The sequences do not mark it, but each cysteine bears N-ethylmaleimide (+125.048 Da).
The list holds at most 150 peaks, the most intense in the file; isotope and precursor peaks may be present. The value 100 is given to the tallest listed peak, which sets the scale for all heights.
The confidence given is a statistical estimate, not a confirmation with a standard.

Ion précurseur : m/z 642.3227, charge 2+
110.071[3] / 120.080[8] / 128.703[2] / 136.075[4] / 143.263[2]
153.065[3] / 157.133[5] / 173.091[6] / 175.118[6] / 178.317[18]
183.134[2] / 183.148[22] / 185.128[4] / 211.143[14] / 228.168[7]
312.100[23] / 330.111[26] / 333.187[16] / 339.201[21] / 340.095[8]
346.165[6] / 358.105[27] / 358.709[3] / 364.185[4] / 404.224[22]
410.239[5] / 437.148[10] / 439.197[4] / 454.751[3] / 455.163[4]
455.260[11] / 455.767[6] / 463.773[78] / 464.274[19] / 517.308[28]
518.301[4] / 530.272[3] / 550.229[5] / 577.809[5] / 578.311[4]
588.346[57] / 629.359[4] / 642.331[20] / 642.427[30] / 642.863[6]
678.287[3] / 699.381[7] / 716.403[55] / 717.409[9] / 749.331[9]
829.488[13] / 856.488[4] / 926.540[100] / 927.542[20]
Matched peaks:
- y1 +R, 175.118
- y3 +GT, 333.187
- y4 +A, 404.224
- y5 +L, 517.308
- y6 +A, 588.346
- y7 +Q, 716.403
- y7++, 358.709
- y8 +L, 829.488
- y9 +P, 926.540
- y9++, 463.773
- b2 +EC, 358.105
- b3 +P, 455.163
- y7-NH3, 699.381
- y9-NH3++, 455.260
- b2-H2O, 340.095
- b3-H2O, 437.148
- b4-H2O, 550.229
- b5-H2O, 678.287
- b6-H2O, 749.331
- a2, 330.111
- internal AL-CO, 157.133
- internal PL-CO, 183.148
- internal AL, 185.128
- internal PL, 211.143
- internal PLQ, 339.201
- internal PLQA, 410.239
- internal CPL, 439.197
- y9++ isotope, 464.274
- y7 isotope, 717.409
- y9 isotope, 927.542
ID: ECPLQALAGTR
Estimated probability: 99%
Other contenders: nothing close
Formula: C54H90N16O18S
Mass error: -2.4 ppm
Bond coverage: 8 of 10
Neutral mass: 1282.631 Da
Residues the ladder does not order: E1-C2, G9-T10

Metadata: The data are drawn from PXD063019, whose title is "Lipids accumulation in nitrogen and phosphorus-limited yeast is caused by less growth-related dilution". The study covers Yarrowia lipolytica and Rhodotorula toruloides. Sample details: strain: IFO0880; material: cells; method: label-free data-dependent acquisition, Orbitrap Fusion Lumos. Digest: trypsin. Fragmentation technique: HCD.